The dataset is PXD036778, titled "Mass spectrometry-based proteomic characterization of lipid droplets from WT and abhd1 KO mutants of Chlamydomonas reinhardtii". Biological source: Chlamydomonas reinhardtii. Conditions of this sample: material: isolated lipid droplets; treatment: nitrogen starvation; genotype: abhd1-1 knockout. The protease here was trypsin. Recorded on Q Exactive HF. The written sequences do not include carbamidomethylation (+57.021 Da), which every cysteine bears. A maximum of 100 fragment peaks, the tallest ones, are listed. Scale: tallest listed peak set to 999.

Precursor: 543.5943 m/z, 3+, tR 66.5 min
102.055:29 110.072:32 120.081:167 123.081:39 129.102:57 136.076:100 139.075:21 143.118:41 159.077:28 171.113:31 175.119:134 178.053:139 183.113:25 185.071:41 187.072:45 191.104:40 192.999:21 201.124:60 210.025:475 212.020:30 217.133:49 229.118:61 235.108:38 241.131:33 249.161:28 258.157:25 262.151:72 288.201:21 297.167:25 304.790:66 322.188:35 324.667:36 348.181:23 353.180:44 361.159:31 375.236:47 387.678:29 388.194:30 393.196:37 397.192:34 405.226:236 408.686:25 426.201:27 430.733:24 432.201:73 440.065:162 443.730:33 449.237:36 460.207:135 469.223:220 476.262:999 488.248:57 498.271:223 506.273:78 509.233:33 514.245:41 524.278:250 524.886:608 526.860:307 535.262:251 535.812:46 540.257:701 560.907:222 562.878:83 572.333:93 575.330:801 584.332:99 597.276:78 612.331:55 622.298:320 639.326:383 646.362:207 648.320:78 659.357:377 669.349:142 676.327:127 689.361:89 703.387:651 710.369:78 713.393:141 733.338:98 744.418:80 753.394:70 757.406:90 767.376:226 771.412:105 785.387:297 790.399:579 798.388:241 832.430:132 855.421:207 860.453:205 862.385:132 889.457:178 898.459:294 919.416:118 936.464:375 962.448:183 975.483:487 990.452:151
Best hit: GM[+15.9949]RAPFGEGAVAFM[+15.9949]R
Confidence: firm, 99%
PTMs: oxidation on M2 and oxidation on M14 | Mass error: +0.7 ppm | Explained intensity: 45% | Protein: Mitochondrial proton/calcium exchanger protein (CHLRE_15g639150v5, A0A2K3CWS2) | Observed mass: 1627.761 Da
Fragment ions: 102.055 E immonium | 120.081 F immonium | 175.119 y1 | 258.157 y2-CH4SO | 297.167 b3-CH4SO | 361.159 b3 | 405.226 y3-CH4SO | 432.201 b4 | 460.207 b9++ | 469.223 y3 | 476.262 y4-CH4SO | 540.257 y4 | 575.330 y5-CH4SO | 622.298 y5-NH3 | 639.326 y5 | 646.362 y6-CH4SO | 669.349 b7-CH4SO | 676.327 b6 | 703.387 y7-CH4SO | 710.369 y6 | 733.338 b7 | 767.376 y7 | 798.388 b8-CH4SO | 832.430 y8-CH4SO | 862.385 b8 | 919.416 b9 | 962.448 a10 | 990.452 b10